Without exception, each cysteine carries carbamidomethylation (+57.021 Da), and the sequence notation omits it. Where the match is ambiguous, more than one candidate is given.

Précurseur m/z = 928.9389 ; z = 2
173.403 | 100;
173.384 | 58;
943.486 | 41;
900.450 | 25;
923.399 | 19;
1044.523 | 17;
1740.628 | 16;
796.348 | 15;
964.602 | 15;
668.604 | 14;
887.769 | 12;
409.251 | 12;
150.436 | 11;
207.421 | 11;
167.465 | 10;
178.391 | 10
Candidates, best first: {"[-17.0265]-QLLADCETPDSGVLEAR": "possible"}
Fragment annotation:
ion	m/z
y9	943.486
y10 +T	1044.523
b4	409.251

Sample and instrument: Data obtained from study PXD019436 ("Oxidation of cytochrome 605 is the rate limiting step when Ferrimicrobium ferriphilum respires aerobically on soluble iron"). The material is from Ferrimicrobium acidiphilum DSM 19497. Cleaved with trypsin. Instrument and fragmentation method: Orbitrap Fusion, HCD.